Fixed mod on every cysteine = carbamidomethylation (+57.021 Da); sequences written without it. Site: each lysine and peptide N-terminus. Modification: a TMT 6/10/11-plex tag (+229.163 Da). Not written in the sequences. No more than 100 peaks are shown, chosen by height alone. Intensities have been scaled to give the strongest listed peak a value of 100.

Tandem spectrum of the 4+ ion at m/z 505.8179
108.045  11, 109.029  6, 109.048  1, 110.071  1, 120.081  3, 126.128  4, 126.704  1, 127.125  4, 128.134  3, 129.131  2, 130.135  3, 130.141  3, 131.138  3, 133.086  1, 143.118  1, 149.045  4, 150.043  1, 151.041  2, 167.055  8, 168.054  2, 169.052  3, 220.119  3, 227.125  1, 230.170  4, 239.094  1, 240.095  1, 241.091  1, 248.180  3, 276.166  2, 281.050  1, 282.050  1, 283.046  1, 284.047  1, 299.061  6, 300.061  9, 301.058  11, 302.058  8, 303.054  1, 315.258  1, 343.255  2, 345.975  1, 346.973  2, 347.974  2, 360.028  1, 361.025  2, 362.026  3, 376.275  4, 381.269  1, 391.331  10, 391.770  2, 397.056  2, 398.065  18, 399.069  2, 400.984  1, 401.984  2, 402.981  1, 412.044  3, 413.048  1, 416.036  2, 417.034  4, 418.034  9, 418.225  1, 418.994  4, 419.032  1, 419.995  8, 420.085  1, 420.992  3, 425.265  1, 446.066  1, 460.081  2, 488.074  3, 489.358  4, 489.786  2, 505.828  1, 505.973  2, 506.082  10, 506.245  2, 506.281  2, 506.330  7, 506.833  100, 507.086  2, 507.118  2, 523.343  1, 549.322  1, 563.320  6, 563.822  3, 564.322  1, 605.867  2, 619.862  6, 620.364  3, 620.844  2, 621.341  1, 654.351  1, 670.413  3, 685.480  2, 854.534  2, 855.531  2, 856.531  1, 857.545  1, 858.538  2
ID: KFDEFLPPVIK
Assignment confidence: 90%
Could also be: -
PTMs: only the fixed ones; Chemical formula: C90[13C]12H161N16[15N]3O22; Calculated monoisotopic mass: 2019.2377 Da; Mass error: +2.4 ppm; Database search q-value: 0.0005; Source protein: Dissimilatory-type sulfite reductase subunit beta (dsrB, A0A6P1ZKV4); Position in protein: 25-35; Organism: Oceanidesulfovibrio marinus; Residues whose order the peaks leave open: K1-D3, P8-V9
Fragment ions:
ion	m/z
imm. F	120.081
reporter	126.128
reporter	127.125
reporter	128.134
reporter	129.131
reporter	130.135
reporter	130.141
reporter	131.138
cleaved tag	230.170
y1+	376.275
y5++	391.770
b3++	425.265
y2+	489.358
b4++	489.786
b5++	563.320
b5++ M+1	563.822
b5++ M+2	564.322
b6++	619.862
b6++ M+1	620.364
y4+	685.480

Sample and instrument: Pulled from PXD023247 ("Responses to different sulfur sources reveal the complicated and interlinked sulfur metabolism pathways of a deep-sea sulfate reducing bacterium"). Sample source (organism): Oceanidesulfovibrio marinus. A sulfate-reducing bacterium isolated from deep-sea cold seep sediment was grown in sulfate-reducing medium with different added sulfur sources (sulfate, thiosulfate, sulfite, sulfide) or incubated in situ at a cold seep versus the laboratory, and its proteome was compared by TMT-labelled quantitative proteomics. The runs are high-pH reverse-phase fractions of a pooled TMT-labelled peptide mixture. The sample: run type: fraction series; strain: CS1; material: cells. The peptides result from digestion with trypsin. Instrument: Q Exactive Plus (fragmentation by HCD).